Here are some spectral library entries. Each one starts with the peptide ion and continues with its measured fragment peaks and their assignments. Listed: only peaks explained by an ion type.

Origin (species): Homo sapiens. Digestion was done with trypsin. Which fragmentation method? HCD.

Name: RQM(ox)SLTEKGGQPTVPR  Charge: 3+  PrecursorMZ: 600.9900
175.119; 5 y1,
255.147; 5 y2-NH3,
272.172; 20 y2,
285.170; 3 b2,
569.342; 100 y5,
632.321; 18 b5,
733.368; 13 b6,
754.427; 16 y7,
798.417; 12 b7-CH4SO,
811.444; 43 y8,
862.420; 26 b7
Estimated confidence: probable

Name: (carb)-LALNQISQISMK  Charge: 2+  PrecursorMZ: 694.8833
129.102; 63 a1,
130.086; 16 y1-NH3,
147.113; 21 y1,
157.097; 57 b1,
157.134; 15 internal-AL-CO,
185.129; 15 internal-AL,
216.098; 9 internal-SQ,
228.134; 100 b2,
243.109; 16 internal-NQ,
278.154; 11 y2,
299.172; 10 internal-ALN,
313.226; 4 a3,
341.219; 14 b3,
356.193; 14 internal-LNQ,
365.185; 47 y3,
478.269; 13 y4,
583.320; 8 b5,
806.447; 30 y7,
917.481; 11 y8-NH3,
1031.526; 5 y9-NH3,
1048.547; 26 y9
Estimated confidence: secure

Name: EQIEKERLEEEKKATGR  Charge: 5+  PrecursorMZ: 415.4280
232.142; 14 y2,
240.100; 28 b2-H2O,
263.826; 13 y7 3+,
266.666; 13 y5 2+,
330.714; 22 y6 2+,
333.190; 23 y3,
386.219; 14 y4-H2O,
404.229; 45 y4,
411.825; 100 precursor-H2O 5+,
412.026; 61 precursor-NH3 5+,
412.226; 31 precursor-NH3 5+ 13C,
412.427; 25 precursor-NH3 5+ 13C2,
482.599; 22 y12 3+,
525.297; 25 y13 3+,
532.327; 18 y5,
568.313; 28 y14 3+,
569.305; 9 b9-H2O 2+,
633.826; 9 b10-H2O 2+
Estimated confidence: secure

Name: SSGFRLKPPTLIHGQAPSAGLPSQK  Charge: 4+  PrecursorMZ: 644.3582
101.070; 26 immonium Q,
101.107; 6 immonium K,
110.070; 35 immonium H,
120.080; 20 immonium F,
129.066; 11 internal-AG,
129.102; 41 y1-H2O,
130.086; 19 y1-NH3,
147.076; 23 a2,
147.112; 43 y1,
175.072; 14 b2,
185.092; 12 internal-PS,
275.173; 8 y2,
313.151; 24 internal-PSQ,
441.249; 8 y4-H2O,
459.254; 100 y4,
535.266; 11 b5,
629.354; 38 y6,
700.398; 31 y7,
776.438; 64 b7,
787.429; 64 y8,
884.478; 86 y9,
955.532; 18 y10,
1297.756; 13 b12
Estimated confidence: secure

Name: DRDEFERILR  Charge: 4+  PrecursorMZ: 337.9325
112.088; 6 immonium R-NH3,
120.082; 49 immonium F,
158.094; 5 y1-NH3,
175.120; 20 y1,
255.111; 20 b2-NH3,
270.686; 2 y4-NH3 2+,
271.180; 1 y2-NH3,
272.138; 14 b2,
279.200; 24 y4 2+,
288.205; 12 y2,
334.716; 45 y5-H2O 2+,
343.722; 100 y5 2+,
387.165; 30 b3,
401.288; 13 y3,
411.899; 4 y9 3+,
417.257; 74 y6 2+,
433.222; 2 internal-FER,
472.772; 17 y7-H2O 2+,
481.780; 3 y7 2+,
488.214; 7 a4,
512.326; 2 internal-ERIL,
516.210; 20 b4,
540.365; 7 y4-NH3,
669.405; 4 y5-NH3
Estimated confidence: secure